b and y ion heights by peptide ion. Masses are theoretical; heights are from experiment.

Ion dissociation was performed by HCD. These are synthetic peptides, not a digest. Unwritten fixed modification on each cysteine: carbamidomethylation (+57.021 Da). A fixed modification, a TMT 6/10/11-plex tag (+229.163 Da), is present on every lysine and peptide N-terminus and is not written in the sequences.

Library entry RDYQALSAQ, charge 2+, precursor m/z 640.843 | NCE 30
147.076 829 y1+
218.114 460 y2+
305.146 200 y3+
418.230 150 y4+
432.232 300 b5++
488.774 340 b6++
489.267 300 y5+
532.290 839 b7++
567.809 999 b8++
617.325 160 y6+
863.457 130 b5+
976.541 190 b6+
1063.573 190 b7+
1134.610 220 b8+

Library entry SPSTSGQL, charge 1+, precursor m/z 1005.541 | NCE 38
260.160 30 y2+
317.202 999 b1+
404.214 20 y4+
414.255 30 b2+
501.287 260 b3+
505.262 20 y5+
592.294 10 y6+
602.335 230 b4+
689.346 320 y7+
746.388 150 b6+
874.447 130 b7+

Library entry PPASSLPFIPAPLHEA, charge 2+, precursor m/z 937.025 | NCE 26
356.156 450 y3+
566.293 839 y5+
637.330 40 y6+
669.377 60 b5+
734.383 999 y7+
782.461 390 b6+
827.980 689 b14++
847.467 80 y8+
892.501 949 b15++
1026.582 190 b8+
1091.588 140 y10+
1139.666 969 b9+
1307.756 390 b11+
1517.893 60 b13+

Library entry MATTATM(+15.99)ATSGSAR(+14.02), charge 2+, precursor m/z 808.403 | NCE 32
189.135 729 y1+
361.211 999 b1+
432.248 799 b2+
491.257 230 y5+
533.295 619 b3+
592.305 100 y6+
634.343 430 b4+
663.342 300 y7+
705.380 430 b5+
806.428 539 b6+
810.377 120 y8+
911.425 190 y9+
953.463 230 b7+
982.462 250 y10+
1024.500 190 b8+
1083.510 220 y11+
1125.548 140 b9+
1184.558 230 y12+
1255.595 360 y13+
1427.671 100 b13+

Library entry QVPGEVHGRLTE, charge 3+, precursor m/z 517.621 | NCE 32
148.060 60 y1+
249.108 40 y2+
356.690 879 y6++
358.229 180 b1+
406.225 300 y7++
457.297 559 b2+
470.746 20 y8++
488.774 110 b7++
517.285 180 b8++
518.293 999 y4+
547.783 110 y10++
575.315 549 y5+
595.336 40 b9++
597.317 20 y11++
611.371 150 b4+
651.878 20 b10++
702.401 30 b11++
712.374 470 y6+
740.414 519 b5+
811.442 80 y7+
839.482 210 b6+
940.485 10 y8+
997.506 40 y9+
1094.559 30 y10+

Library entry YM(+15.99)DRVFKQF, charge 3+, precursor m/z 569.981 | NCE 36
166.086 125 y1+
294.145 47 y2+
393.234 281 b1+
406.202 62 b4++
527.324 999 y6++
540.269 125 b2+
584.837 250 y7++
651.403 531 y3+
655.296 125 b3+
707.899 546 b7++
798.471 624 y4+
897.540 359 y5+

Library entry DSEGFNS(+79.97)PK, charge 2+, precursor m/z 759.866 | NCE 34
345.197 170 b1+
376.276 170 y1+
432.229 50 b2+
473.328 999 y2+
561.272 110 b3+
618.293 100 b4+
765.362 120 b5+
879.405 140 b6+

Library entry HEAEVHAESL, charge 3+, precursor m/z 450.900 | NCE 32
110.071 999 H immonium
132.102 430 y1+
184.118 130 b1++
219.134 370 y2+
248.639 250 b2++
284.158 180 b3++
348.679 260 b4++
367.229 569 b1+
398.214 190 b5++
419.214 20 y4+
466.743 819 b6++
496.272 180 b2+
502.262 280 b7++
556.273 40 y5+
566.783 260 b8++
610.299 100 b9++
655.341 20 y6+
696.351 480 b4+
784.384 20 y7+
795.420 649 b5+
855.421 10 y8+

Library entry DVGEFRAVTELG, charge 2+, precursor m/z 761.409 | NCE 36
189.123 210 y2+
345.197 999 b1+
444.266 250 b2+
467.253 340 b6++
501.287 180 b3+
502.772 100 b7++
552.306 120 b8++
589.319 50 y6+
602.830 130 b9++
630.330 829 b4+
667.351 849 b10++
723.893 200 b11++
745.420 40 y7+
777.398 190 b5+
892.489 470 y8+
1021.531 40 y9+
1078.553 220 y10+
1177.621 490 y11+
1333.695 40 b10+

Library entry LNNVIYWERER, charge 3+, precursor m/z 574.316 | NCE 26
175.119 709 y1+
230.635 370 y3++
343.254 90 b1+
388.196 50 y5++
457.297 40 b2+
469.728 120 y6++
571.340 300 b3+
589.305 50 y4+
670.409 350 b4+
689.847 60 y10++
709.393 70 b9++
773.914 999 b10++
775.385 90 y5+
938.448 150 y6+
946.556 80 b6+
1051.532 40 y7+
1261.678 120 b8+

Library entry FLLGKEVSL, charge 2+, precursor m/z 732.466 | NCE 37
132.102 10 y1+
219.134 30 y2+
377.239 749 b1+
490.323 559 b2+
509.347 170 b5++
573.868 999 b6++
603.407 390 b3+
623.402 629 b7++
660.428 90 b4+
666.918 350 b8++
804.503 60 y5+
861.524 519 y6+
974.608 350 y7+
1087.692 310 y8+